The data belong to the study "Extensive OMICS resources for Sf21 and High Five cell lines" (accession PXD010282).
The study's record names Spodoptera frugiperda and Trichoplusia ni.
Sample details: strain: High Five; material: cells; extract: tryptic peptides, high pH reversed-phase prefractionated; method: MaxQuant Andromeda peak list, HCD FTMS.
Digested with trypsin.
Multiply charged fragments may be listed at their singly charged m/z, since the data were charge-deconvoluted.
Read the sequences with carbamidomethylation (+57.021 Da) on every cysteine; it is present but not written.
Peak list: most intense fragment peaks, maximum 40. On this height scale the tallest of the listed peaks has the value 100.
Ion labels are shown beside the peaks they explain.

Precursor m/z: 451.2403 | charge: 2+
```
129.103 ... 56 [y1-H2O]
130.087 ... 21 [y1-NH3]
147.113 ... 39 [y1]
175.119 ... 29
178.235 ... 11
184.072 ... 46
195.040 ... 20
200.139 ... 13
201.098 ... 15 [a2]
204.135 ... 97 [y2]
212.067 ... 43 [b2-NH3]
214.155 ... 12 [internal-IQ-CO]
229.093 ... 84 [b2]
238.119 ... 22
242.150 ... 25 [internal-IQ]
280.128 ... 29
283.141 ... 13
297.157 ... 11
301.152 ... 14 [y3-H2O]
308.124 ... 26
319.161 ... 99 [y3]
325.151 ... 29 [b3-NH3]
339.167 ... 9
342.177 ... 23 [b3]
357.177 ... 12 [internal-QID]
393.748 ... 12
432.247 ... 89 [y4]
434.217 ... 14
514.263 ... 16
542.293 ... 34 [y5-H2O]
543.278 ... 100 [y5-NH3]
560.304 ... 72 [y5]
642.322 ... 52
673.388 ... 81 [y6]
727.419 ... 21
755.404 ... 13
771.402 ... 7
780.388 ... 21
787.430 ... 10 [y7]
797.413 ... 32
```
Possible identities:
1. NNIQIDGK (almost certain)
Mods: none
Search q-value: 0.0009
Neutral mass: 900.466 Da
Residues whose order the peaks leave open: none